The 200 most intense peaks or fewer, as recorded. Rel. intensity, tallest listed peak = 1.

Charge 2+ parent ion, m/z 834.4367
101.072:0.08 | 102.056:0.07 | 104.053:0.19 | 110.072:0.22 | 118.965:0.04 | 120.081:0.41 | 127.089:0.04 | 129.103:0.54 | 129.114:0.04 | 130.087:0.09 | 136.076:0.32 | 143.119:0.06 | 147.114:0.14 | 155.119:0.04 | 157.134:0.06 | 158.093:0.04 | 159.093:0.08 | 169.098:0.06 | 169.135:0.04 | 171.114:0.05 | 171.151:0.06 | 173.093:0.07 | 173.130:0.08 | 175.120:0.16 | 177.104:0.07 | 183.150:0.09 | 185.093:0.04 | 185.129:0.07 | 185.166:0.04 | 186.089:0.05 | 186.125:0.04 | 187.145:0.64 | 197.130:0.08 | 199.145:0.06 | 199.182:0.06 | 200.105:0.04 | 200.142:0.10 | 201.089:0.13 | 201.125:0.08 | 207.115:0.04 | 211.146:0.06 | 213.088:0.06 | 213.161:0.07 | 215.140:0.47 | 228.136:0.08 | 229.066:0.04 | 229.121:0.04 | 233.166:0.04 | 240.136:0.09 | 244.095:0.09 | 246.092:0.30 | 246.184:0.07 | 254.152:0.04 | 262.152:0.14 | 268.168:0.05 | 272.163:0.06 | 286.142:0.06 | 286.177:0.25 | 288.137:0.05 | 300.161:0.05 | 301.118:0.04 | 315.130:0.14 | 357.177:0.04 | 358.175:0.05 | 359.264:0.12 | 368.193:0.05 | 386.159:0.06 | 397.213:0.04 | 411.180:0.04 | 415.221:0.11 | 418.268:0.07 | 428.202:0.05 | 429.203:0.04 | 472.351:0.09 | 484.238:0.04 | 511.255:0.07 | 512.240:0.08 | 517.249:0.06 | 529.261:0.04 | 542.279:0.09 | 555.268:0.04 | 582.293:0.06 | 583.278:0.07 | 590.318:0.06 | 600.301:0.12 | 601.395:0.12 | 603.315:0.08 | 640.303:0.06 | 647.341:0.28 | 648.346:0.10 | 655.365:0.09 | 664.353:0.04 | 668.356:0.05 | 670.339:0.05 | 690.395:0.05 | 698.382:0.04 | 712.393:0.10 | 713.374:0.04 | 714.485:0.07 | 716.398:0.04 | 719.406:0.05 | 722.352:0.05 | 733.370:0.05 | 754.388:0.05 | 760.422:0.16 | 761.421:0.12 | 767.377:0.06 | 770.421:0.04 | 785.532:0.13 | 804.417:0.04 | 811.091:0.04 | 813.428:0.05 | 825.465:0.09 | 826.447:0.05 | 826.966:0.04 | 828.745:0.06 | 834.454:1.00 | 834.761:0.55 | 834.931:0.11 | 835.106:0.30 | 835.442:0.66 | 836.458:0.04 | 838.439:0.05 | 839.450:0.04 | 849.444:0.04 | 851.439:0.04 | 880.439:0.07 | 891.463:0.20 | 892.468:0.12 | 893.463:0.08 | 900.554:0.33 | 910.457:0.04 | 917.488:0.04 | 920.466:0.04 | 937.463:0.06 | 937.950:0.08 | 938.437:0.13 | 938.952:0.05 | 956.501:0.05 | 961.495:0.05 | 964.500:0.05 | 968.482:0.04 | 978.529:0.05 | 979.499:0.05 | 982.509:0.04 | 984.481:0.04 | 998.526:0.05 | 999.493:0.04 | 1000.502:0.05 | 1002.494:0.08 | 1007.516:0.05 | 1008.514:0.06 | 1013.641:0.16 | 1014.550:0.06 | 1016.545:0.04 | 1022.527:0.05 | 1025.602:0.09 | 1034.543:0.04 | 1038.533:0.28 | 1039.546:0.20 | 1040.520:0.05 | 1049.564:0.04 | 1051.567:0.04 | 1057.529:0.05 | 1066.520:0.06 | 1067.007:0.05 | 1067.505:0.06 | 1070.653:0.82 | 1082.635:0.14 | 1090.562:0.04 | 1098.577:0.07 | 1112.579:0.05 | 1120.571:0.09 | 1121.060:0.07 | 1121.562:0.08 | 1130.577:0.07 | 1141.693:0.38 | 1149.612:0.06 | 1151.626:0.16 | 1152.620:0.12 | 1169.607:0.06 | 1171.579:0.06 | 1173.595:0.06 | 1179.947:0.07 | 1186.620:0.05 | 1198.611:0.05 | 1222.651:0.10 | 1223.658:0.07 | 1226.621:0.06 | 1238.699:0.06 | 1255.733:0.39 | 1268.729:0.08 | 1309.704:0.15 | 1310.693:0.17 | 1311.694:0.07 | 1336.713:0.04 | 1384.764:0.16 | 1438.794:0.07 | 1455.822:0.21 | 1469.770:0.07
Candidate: MNISALFMIGGDGTLK (99%)
Modifications: none | Calculated monoisotopic mass: 1666.8422 Da | Mass error: +9.9 ppm | Cleavages seen: 11 of 15 | Source protein: ATP-dependent 6-phosphofructokinase (pfkA, Q72AD6) | Species: Nitratidesulfovibrio vulgaris
Peak identities: M immonium 104.053, F immonium 120.081, y1-18 129.103, y1-17 130.087, y1 147.114, int. IGG 228.136, b2-17 229.066, b2 246.092, int. ISA-18 254.152, int. ISA 272.163, y4 418.268, b4-18 428.202, y10-17^2 511.255, b5 517.249, y6 590.318, y12-17^2 603.315, y7 647.341, y7 13C 648.346, y8 760.422, y8 13C 761.421, y9 891.463, y9 13C 892.468, y10 1038.533, y11 1151.626, y11 13C 1152.620, y12 1222.651, y12 13C 1223.658, y13 1309.704

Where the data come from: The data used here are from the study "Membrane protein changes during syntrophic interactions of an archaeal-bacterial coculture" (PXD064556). The study's record names Nitratidesulfovibrio vulgaris str. Hildenborough and Methanococcus maripaludis S2. Recorded for this sample: material: whole cells; medium: CCMA medium, anaerobic, 37 °C; time: stationary phase. Protease used: trypsin. Instrument: Orbitrap Exploris 480; fragmentation: HCD.